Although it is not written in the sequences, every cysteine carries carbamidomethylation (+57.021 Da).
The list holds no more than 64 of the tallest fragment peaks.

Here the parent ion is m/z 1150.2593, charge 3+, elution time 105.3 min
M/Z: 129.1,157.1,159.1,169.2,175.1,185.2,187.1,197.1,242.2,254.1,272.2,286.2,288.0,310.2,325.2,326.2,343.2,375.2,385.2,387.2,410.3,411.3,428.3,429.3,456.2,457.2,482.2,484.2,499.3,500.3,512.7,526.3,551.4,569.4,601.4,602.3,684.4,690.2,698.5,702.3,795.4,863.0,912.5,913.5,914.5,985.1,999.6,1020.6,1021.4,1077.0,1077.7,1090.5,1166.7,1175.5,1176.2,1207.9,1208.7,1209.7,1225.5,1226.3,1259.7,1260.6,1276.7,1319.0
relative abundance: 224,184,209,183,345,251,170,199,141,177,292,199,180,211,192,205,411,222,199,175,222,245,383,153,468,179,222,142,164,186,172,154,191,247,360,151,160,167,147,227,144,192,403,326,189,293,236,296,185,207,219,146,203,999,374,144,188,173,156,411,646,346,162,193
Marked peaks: 175.1: y1 +R, 375.2: y3 +SI, 601.4: y5 +PE, 702.3: y6 +T, 912.5: y8 +PI, 999.6: y9 +S, 1259.7: y11 +PY, 985.1: y18^2, 1020.6: y19^2 +A, 1077.0: y20^2 +I, 1175.5: y22^2 +PV, 1319.0: y24^2 +WT, 185.2: b2 +AL, 286.2: b3 +T, 343.2: b4 +G, 456.2: b5 +L, 569.4: b6 +L, 684.4: b7 +D, 325.2: b4-H2O, 551.4: b6-H2O, 795.4: b8-H2O, 428.3: a5, 157.1: a2 or y1-H2O, 500.3: y9^2 or b9^2, 1225.5: y23^2 or b23^2, 159.1: Imm-W, 457.2: b5 M+1, 602.3: y5 M+1, 1260.6: y11 M+1
Rank 1: ALTGLLDEWTPVIAGSELGEHPYSPITPESIR
Estimated confidence: very strong
Alternative assignments: none in contention
Elemental formula: C156H242N38O50; Precursor error: -0.0 ppm; Explained intensity: 55%; Bond coverage: 18 of 31; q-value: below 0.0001; Neutral mass: 3447.756 Da; Residues the ladder does not order: A1-L2, W9-T10, P11-V12, G15-H21, P22-Y23, P25-I26, P28-E29, S30-I31

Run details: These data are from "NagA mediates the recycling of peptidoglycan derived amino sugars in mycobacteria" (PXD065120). Origin (species): Mycolicibacterium smegmatis. Whole-cell proteomics of Mycobacterium smegmatis wild type and a nagA deletion mutant grown in 7H9 medium to mid-exponential phase. The study asks how loss of the GlcNAc-6-P deacetylase NagA changes cell wall related protein abundance. Experimental condition: material: whole cells; medium: Middlebrook 7H9; time: mid-exponential phase (OD600 0.8); genotype: nagA deletion mutant. Proteolysis was carried out with trypsin. Instrument = Orbitrap Fusion. Low-resolution MS/MS; allow 0.5 m/z on fragment masses.